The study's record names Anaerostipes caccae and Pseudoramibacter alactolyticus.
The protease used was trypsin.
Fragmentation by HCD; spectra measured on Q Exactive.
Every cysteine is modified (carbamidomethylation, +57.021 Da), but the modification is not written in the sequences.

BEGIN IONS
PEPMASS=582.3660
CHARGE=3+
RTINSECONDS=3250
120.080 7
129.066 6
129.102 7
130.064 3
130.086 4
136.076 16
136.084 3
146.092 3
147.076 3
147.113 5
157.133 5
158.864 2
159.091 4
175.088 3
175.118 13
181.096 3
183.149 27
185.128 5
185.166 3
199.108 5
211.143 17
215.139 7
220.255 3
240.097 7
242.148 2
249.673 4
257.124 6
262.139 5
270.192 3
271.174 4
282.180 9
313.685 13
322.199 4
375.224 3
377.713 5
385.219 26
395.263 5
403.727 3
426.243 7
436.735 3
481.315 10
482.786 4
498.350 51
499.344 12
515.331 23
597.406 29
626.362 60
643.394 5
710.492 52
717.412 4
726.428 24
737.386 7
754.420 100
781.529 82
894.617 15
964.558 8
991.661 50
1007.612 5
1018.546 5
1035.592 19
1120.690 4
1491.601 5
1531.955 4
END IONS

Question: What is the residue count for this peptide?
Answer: 15 residues long.

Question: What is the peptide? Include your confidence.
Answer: RIDLQQPLAIVPILR 0.99

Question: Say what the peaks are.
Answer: 157.133 = internal LA-28, 175.118 = y1, 183.149 = internal PL-28, 185.128 = internal LA, 211.143 = internal PL, 242.148 = internal LQ, 249.673 = y4^2+, 257.124 = internal QQ, 270.192 = b2, 271.174 = y2-17, 282.180 = internal PLA, 313.685 = b5^2+, 377.713 = b6^2+, 385.219 = b3, 395.263 = internal PLAI, 426.243 = b7^2+, 481.315 = y4-17, 482.786 = b8^2+, 597.406 = y5, 626.362 = b5, 710.492 = y6, 726.428 = a6, 737.386 = b6-17, 754.420 = b6, 781.529 = y7, 894.617 = y8, 964.558 = b8, 991.661 = y9, 1035.592 = b9

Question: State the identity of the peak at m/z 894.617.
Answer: It is y8 at m/z 894.617: the last 8 residues (LAIVPILR), charge 1+.